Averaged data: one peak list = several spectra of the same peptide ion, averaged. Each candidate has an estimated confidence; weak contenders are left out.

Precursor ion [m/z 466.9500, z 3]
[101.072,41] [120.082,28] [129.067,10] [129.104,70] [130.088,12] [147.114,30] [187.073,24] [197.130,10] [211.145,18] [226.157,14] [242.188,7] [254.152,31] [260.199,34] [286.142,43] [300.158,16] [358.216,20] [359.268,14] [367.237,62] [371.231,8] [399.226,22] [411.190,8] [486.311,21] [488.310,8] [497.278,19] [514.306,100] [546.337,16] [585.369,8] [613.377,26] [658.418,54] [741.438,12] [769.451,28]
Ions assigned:
101.072: imm(Q)
120.082: imm(F)
129.104: a_1
130.088: y_1-NH3
147.114: y_1
187.073: internal GE
211.145: internal PL
226.157: a_2
242.188: y_2-H2O
254.152: b_2
260.199: y_2
286.142: internal GEV
300.158: internal IGE
358.216: internal PLF
359.268: y_3
367.237: b_3
399.226: internal IGEV
486.311: a_4
488.310: y_4
514.306: b_4
613.377: b_5
658.418: y_6
741.438: b_6
769.451: y_7-NH3
Leading candidate: (+57.02)-VPLFVQIGEVIK
Confidence in the match: 0.99
Modifications: carbamidomethylation on the N-terminus
Chemical formula: C67H111N15O17
Protein match: Elongation factor P (efp, P0A6N4)
Organism: Escherichia coli
Residues whose order the peaks leave open: V1-P2, I7-G8

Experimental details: The biological source of the sample is Escherichia coli. Fragmentation method: HCD.